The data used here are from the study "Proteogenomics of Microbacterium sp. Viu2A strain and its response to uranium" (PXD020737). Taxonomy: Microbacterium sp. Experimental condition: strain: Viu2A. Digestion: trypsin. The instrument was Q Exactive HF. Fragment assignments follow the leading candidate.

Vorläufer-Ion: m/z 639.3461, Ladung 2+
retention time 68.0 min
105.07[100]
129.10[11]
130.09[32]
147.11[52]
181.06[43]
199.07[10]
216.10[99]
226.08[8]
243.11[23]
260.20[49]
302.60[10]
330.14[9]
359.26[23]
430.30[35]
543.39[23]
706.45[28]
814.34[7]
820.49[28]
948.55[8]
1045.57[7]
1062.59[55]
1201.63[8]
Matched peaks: 129.10 y1-H2O, 130.09 y1-NH3, 147.11 y1, 199.07 b2-NH3, 216.10 b2, 243.11 int. QN, 260.20 y2, 330.14 b3, 359.26 y3, 430.30 y4, 543.39 y5, 706.45 y6, 820.49 y7, 948.55 y8, 1045.57 y9-NH3, 1062.59 y9
Plausible peptides: {"SQNQNYLAVIK": "99%"}
Mods: none
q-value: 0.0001
Precursor neutral mass: 1276.678 Da
Order taken from the database: S1-Q2